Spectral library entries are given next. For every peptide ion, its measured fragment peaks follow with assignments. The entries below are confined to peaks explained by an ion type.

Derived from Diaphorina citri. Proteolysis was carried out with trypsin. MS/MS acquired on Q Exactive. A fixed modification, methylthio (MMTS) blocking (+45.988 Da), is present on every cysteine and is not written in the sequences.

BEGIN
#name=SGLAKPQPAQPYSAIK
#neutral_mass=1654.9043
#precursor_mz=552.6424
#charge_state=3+
129.102=863 [y1-H2O]
130.086=115 [y1-NH3]
136.075=564 [immonium Y]
141.102=107 [int PA-CO]
145.061=190 [b2]
147.112=412 [y1]
169.097=125 [int PA]
200.139=189 [int AK]
226.119=398 [int PQ]
233.128=148 [int PY-CO]
240.134=115 [b3-H2O]
258.145=260 [b3]
260.197=107 [y2]
261.124=137 [int PY]
297.156=221 [int QPA]
329.184=165 [b4]
348.158=121 [int PYS]
418.266=220 [y4]
419.195=333 [int PYSA]
600.325=115 [y11++]
678.380=999 [y6]
682.386=556 [b7]
789.417=298 [y7-NH3]
806.434=137 [y7]
850.487=130 [b9]
974.533=194 [y9]
1199.650=134 [y11]
END
Match confidence: 99%